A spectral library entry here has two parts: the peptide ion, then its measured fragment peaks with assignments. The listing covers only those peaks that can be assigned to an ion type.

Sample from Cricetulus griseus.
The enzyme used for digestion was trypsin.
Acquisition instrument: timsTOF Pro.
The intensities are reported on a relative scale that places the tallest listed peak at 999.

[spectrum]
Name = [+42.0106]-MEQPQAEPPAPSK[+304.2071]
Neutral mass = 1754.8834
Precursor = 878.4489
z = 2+
# Mass	I	ion
174.0600	57	b1
198.1250	26	internal-QP-CO
226.1190	63	internal-QP
297.1580	20	internal-PQA
426.2010	142	internal-PQAE
431.1610	26	b3
635.4040	136	y3
656.2720	33	b5
706.4400	55	y4
727.3120	41	b6
803.4920	46	y5
882.5400	12	y6-H2O
900.5480	999	y6
1011.5770	49	y7-H2O
1029.5950	24	y7
1325.7400	111	y10
Certainty: firm